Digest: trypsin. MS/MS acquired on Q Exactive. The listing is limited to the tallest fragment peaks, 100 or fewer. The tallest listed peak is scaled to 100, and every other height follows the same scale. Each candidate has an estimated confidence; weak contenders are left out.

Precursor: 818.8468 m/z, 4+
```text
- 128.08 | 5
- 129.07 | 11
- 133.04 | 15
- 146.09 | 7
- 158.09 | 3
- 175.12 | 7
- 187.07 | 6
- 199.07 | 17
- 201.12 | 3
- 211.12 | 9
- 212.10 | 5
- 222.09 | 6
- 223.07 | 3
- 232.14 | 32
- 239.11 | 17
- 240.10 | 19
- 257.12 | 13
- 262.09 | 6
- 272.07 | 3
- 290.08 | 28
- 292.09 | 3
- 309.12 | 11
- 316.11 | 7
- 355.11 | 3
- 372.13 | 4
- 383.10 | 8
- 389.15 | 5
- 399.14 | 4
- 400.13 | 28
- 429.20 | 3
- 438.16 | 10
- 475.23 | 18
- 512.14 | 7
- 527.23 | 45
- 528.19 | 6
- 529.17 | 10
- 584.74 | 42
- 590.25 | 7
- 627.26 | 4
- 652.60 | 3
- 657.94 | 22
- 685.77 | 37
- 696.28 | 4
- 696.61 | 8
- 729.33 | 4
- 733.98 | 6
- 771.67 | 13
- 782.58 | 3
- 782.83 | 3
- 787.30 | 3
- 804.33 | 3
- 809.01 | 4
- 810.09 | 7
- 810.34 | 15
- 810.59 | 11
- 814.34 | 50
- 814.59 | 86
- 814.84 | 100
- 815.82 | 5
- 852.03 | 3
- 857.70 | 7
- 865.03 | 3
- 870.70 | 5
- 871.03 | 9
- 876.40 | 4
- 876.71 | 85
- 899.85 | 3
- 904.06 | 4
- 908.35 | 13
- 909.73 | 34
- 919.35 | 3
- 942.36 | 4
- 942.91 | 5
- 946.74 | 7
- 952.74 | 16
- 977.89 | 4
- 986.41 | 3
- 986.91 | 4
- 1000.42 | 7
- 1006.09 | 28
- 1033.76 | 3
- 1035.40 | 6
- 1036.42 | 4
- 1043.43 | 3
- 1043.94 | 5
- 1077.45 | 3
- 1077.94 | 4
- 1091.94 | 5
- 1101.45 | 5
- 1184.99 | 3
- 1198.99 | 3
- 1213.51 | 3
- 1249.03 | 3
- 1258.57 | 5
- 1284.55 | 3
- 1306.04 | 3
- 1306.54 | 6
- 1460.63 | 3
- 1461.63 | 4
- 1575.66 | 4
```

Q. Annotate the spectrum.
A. 175.12 -> y1; 232.14 -> y2; 475.23 -> y4; 590.25 -> y5; 527.23 -> y8++; 584.74 -> y9++; 685.77 -> y11++; 908.35 -> y15++; 986.41 -> y16++; 657.94 -> y16+++; 696.28 -> y17+++; 733.98 -> y18+++; 771.67 -> y19+++; 857.70 -> y21+++; 876.71 -> y22+++; 909.73 -> y23+++; 952.74 -> y24+++; 1006.09 -> y25+++; 257.12 -> b2; 158.09 -> y1-NH3; 876.40 -> y7-NH3; 1036.42 -> y8-NH3; 899.85 -> y15-NH3++; 977.89 -> y16-NH3++; 1035.40 -> y17-NH3++; 1091.94 -> y18-NH3++; 1306.04 -> y22-NH3++; 239.11 -> b2-H2O; 240.10 -> b2-NH3; 399.14 -> b3-H2O; 400.13 -> b3-NH3; 528.19 -> b4-H2O; 529.17 -> b4-NH3; 627.26 -> b5-H2O; 942.36 -> b8-H2O; 1284.55 -> b11-NH3; 942.91 -> b16-H2O++; 1043.94 -> b18-H2O++; 1101.45 -> b19-H2O++; 814.34 -> precursor-H2O++++; 814.59 -> precursor-NH3++++; 187.07 -> int(GE); 262.09 -> int(C(cam)E-CO); 272.07 -> int(C(cam)E-H2O); 290.08 -> int(C(cam)E); 316.11 -> int(GEE); 389.15 -> int(C(cam)EV); 429.20 -> int(GEEL); 133.04 -> imm. C(cam); 696.61 -> y17+++ isotope; 814.84 -> precursor-NH3++++ isotope; 986.91 -> y16++ isotope; 1306.54 -> y22-NH3++ isotope

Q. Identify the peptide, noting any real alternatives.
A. QQC(cam)EVGEELIDRWGSDSDDC(cam)FRDNEGR (prob. 99%)

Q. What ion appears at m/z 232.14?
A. The peak at m/z 232.14 comes from y2, that is, the last 2 residues (GR), charge 1+.